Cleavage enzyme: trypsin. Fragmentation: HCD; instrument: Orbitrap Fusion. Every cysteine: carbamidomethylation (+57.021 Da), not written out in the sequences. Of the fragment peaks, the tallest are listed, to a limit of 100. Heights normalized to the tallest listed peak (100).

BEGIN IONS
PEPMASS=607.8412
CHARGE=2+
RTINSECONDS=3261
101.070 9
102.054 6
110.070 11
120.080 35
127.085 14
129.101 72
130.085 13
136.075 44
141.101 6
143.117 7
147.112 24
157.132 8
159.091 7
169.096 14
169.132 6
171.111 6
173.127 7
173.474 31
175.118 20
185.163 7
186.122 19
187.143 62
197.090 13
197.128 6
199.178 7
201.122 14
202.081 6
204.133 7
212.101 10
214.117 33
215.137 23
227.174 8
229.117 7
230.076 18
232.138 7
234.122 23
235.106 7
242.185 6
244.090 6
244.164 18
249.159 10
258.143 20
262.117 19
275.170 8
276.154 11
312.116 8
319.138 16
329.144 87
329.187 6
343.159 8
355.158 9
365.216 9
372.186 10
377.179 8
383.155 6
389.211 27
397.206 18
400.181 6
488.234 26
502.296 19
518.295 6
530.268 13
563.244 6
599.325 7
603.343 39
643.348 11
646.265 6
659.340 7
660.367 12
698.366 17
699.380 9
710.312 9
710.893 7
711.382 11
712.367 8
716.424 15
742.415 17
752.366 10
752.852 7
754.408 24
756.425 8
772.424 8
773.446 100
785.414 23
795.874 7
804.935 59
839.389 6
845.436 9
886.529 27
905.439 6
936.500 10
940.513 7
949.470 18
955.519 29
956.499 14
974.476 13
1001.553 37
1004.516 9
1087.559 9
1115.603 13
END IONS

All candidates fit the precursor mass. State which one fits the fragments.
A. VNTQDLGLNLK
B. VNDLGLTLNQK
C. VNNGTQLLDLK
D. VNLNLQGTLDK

B.

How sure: high, 99%
Peaks accounted for:
- y1, 147.112
- y2, 275.170
- y3, 389.211
- y4, 502.296
- y5, 603.343
- y6, 716.424
- y7, 773.446
- y8, 886.529
- y9, 1001.553
- y10, 1115.603
- b2, 214.117
- b3, 329.144
- b9, 940.513
- y1-H2O, 129.101
- y1-NH3, 130.085
- y2-NH3, 258.143
- y3-NH3, 372.186
- y7-NH3, 756.425
- b2-NH3, 197.090
- b3-NH3, 312.116
- a2, 186.122
- prec-NH3++, 599.325
- NDL internal, 343.159
- NDLG internal, 400.181
- imm Q, 101.070